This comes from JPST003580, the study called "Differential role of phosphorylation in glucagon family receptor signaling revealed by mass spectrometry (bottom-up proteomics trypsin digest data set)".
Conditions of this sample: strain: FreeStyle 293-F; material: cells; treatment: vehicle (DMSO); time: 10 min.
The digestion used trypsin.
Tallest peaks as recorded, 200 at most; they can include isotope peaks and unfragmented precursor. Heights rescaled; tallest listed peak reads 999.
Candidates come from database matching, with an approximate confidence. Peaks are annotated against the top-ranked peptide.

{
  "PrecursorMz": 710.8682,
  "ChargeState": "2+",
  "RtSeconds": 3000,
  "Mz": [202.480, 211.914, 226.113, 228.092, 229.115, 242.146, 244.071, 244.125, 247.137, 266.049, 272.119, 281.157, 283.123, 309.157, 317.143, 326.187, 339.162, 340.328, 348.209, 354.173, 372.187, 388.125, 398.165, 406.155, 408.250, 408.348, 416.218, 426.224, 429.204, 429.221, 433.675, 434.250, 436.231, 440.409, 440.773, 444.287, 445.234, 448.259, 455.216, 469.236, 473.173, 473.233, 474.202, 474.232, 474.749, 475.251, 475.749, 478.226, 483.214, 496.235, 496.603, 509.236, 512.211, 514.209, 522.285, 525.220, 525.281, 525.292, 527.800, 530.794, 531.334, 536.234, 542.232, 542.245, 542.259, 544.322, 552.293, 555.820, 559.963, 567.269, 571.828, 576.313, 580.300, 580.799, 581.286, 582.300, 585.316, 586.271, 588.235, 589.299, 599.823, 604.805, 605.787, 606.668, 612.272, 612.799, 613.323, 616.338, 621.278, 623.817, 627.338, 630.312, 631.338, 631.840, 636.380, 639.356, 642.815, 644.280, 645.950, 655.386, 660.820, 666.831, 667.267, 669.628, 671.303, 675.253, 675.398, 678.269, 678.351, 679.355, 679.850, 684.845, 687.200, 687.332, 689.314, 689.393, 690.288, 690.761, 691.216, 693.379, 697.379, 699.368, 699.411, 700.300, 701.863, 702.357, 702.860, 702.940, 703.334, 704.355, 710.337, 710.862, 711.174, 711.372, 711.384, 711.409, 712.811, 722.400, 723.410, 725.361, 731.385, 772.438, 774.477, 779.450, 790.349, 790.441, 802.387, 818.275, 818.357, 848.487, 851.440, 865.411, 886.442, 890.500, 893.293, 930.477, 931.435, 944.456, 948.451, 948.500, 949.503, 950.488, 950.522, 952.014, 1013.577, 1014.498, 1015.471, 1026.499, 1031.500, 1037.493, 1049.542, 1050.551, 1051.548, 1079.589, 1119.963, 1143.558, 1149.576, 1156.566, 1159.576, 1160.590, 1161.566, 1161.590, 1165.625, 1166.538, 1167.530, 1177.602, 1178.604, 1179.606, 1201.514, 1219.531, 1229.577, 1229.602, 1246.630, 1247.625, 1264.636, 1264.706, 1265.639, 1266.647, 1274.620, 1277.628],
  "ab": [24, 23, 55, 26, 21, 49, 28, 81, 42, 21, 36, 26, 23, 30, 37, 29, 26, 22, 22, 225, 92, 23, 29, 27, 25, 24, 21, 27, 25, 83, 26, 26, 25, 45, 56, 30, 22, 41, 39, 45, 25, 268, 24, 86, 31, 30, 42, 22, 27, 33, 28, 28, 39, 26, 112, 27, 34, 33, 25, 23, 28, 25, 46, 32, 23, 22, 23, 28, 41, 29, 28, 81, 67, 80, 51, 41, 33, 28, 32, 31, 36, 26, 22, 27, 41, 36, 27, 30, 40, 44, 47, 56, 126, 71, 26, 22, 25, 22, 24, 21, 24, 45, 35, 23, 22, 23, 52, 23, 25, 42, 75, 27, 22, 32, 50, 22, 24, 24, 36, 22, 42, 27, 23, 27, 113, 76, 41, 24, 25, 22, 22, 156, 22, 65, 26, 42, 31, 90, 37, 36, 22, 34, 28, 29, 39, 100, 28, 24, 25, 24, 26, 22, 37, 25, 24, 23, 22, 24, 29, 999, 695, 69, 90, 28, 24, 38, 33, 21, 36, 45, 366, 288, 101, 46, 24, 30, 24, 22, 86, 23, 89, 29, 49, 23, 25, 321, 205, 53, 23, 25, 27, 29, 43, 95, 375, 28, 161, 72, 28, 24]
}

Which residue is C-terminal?
The residue is lysine (K).

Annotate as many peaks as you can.
522.285,y4
722.400,y6 +SL
851.440,y7 +E
426.224,y7²⁺
948.500,y8 +P
474.749,y8²⁺
1049.542,y9 +T
525.281,y9²⁺
1177.602,y10 +Q
589.299,y10²⁺
1264.636,y11 +S
244.125,b2 +[Carbamidomethyl]-VS
372.187,b3 +Q
473.233,b4 +T
1274.620,b11
930.477,y8-H2O
1159.576,y10-H2O
580.300,y10-H2O²⁺
580.799,y10-NH3²⁺
1246.630,y11-H2O
1247.625,y11-NH3
623.817,y11-H2O²⁺
226.113,b2-H2O
354.173,b3-H2O
455.216,b4-H2O
445.234,a4
701.863,p-H2O²⁺
702.357,p-NH3²⁺
710.862,p²⁺
229.115,internal LD
317.143,internal SQT
542.245,internal PESLD
475.251,y8²⁺ M+1
702.860,p-NH3²⁺ M+1
949.503,y8 M+1
1050.551,y9 M+1
1051.548,y9 M+2
1160.590,y10-H2O M+1
1161.590,y10-H2O M+2
1178.604,y10 M+1
1179.606,y10 M+2
1265.639,y11 M+1
1266.647,y11 M+2

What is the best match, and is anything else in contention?
1. [Carbamidomethyl]-VSQTPESLDFLK (confidence 0.85)
2. none of these (confidence 0.15)

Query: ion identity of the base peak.
m/z 948.500 is labelled y8, which refers to the last 8 residues (PESLDFLK), charge 1+.

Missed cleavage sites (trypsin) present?
No missed sites.